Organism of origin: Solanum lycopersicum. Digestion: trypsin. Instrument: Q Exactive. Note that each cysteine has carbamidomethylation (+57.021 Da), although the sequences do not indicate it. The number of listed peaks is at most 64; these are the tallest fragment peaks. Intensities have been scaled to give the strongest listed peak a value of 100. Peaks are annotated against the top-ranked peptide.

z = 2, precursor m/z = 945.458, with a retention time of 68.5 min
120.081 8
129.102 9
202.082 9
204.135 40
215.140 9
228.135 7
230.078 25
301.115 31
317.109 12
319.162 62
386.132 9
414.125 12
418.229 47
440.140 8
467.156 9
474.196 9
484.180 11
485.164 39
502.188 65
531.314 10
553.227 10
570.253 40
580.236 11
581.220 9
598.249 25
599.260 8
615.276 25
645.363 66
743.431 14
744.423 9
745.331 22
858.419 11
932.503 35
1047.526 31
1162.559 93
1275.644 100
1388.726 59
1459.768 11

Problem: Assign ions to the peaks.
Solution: y_2+ +GK at 204.135; y_3+ +D at 319.162; y_4+ +V at 418.229; y_5+ +I at 531.314; y_6+ +N at 645.363; y_7+ +V at 744.423; y_9+ +ST at 932.503; y_10+ +D at 1047.526; y_11+ +D at 1162.559; y_12+ +L at 1275.644; y_13+ +L at 1388.726; y_14+ +A at 1459.768; b_2+ +SN at 202.082; b_3+ +D at 317.109; b_5+ +NA at 502.188; b_6+ +L at 615.276; y_1-H2O+ at 129.102; b_4-NH3+ at 414.125; b_5-H2O+ at 484.180; b_5-NH3+ at 485.164; b_6-NH3+ at 598.249; a_5+ at 474.196; NI internal at 228.135; ND internal at 230.078; DNA internal at 301.115

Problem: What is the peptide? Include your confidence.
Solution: SNDNALLDDSTVNIVDGK - 99%

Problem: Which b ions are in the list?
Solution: b2, b3, b5 and b6.

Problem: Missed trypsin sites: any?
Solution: Count: 0.